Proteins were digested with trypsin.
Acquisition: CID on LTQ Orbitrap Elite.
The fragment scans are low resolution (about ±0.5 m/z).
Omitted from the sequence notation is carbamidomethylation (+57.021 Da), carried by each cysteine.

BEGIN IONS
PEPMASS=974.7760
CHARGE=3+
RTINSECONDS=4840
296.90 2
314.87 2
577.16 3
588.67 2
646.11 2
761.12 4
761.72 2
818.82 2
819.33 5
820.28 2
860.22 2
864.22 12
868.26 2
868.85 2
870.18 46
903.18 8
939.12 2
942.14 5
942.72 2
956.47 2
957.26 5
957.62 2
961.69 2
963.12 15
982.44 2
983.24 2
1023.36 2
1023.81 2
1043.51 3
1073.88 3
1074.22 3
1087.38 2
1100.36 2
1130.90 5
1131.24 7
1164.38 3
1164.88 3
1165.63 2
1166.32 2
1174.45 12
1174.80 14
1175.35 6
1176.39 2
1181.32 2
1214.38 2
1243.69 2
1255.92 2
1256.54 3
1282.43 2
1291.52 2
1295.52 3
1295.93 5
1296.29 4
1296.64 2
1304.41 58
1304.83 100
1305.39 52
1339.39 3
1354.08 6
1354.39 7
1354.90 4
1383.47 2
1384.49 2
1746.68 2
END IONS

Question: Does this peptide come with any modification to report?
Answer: No, none.

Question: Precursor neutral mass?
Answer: Evaluating 3 × (m/z − 1.00728) gives 2921.306 Da.

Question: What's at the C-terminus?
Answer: It is arginine (R).

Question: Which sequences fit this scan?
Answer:
1) QSVPYSNTYFVDTEDGHYLEGTPFR (prob. 99%)

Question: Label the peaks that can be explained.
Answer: 577.16 y5 | 818.82 y14^2 | 864.22 y22-18^3 | 868.26 y15^2 | 870.18 y22^3 | 942.14 y16^2 | 1023.81 y17^2 | 1043.51 b18-18^2 | 1073.88 y18^2 | 1131.24 y19^2 | 1174.80 y20^2 | 1255.92 y21^2 | 1304.83 y22^2 | 1354.39 y23^2 | 1746.68 b15

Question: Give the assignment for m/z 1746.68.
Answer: The peak at m/z 1746.68 is assigned to b15, which represents the first 15 residues (QSVPYSNTYFVDTED), charge 1+.

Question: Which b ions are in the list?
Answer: b15.